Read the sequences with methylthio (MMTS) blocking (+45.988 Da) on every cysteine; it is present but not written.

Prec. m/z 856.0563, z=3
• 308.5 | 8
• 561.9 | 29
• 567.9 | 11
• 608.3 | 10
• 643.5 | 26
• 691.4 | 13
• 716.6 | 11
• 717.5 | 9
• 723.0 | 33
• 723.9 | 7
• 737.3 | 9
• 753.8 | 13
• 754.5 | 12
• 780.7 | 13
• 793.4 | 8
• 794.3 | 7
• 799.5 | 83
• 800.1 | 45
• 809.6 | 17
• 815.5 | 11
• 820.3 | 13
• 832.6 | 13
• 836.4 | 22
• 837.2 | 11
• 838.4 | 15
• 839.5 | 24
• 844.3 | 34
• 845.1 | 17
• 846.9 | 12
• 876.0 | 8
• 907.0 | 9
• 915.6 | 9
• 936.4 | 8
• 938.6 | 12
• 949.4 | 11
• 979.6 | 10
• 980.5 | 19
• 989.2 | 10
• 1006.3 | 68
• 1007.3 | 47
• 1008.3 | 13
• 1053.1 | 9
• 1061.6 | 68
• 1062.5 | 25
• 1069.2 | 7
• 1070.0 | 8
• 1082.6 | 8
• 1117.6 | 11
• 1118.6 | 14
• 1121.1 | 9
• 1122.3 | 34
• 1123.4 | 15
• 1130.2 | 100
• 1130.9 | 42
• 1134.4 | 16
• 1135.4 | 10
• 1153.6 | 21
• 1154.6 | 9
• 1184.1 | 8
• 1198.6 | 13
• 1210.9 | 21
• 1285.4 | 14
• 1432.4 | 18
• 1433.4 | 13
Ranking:
1) AVHHYEQAADYFKGEESNSAANK (0.99)
Formula: C111H160N32O39
Calculated mass: 2565.1520 Da
Protein: Alpha-soluble NSF attachment protein (BEMITA_LOCUS9372, A0A9P0AD84)
Annotation:
  567.9 y11++ or y16+++
  608.3 b5+
  643.5 b11++
  716.6 b12++
  723.0 y13++
  737.3 b6+
  753.8 y20+++
  780.7 b13++ or y14++
  799.5 y21+++
  809.6 b14++
  820.3 y8+
  832.6 y22+++
  915.6 y17++
  936.4 b8+
  938.6 b16++
  949.4 y9+
  1006.3 y10+
  1061.6 y19++
  1082.6 b19++
  1122.3 b10+
  1123.4 b10+ 13C
  1130.2 y20++
  1134.4 y11+
  1135.4 y11+ 13C
  1153.6 b21++
  1198.6 y21++
  1210.9 b22++
  1285.4 b11+
  1432.4 b12+
  1433.4 b12+ 13C

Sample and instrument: The sample was sourced from Bemisia tabaci. Recorded for this sample: material: whole adult insects; medium: cotton seedlings. Proteins were proteolysed with trypsin. The peptides were measured on LTQ Orbitrap Velos. MS2 resolution: low (0.5 m/z tolerance).